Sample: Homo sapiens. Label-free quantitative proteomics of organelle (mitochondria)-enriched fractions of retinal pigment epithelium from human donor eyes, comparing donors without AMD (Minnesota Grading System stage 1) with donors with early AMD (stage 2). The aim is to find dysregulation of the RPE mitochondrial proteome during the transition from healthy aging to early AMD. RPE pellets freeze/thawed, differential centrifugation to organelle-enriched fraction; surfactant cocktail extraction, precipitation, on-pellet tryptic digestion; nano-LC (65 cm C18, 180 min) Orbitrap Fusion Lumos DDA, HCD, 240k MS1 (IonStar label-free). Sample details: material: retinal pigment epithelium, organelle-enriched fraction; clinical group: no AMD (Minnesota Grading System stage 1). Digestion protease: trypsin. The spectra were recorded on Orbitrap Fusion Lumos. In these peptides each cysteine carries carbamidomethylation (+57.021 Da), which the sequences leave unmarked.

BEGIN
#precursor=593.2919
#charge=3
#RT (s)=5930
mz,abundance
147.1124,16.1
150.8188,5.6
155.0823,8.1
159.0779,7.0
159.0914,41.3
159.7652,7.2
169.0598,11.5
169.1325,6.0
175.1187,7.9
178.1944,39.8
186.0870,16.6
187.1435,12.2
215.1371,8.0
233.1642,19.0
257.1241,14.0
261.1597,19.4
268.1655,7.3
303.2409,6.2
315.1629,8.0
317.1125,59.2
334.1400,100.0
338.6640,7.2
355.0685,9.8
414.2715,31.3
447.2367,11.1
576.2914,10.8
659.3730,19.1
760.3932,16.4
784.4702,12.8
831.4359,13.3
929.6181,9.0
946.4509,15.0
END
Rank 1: GQAVTLMMDATNMPAVK - 90%
Modified residues: none
Calculated mass: 1776.8572 Da
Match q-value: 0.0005
From protein: Squalene synthase (FDFT1, P37268)
Location: 319-335
Observed mass: 1776.854 Da
Order not shown by the fragments: G1-Q2, V4-D9, T11-M13, P14-V16
Assignments: 414.2715 -> y4 | 186.0870 -> b2 | 760.3932 -> y7 | 147.1124 -> y1 | 257.1241 -> b3 | 831.4359 -> y8 | 169.0598 -> b2-NH3 | 268.1655 -> int(PAV)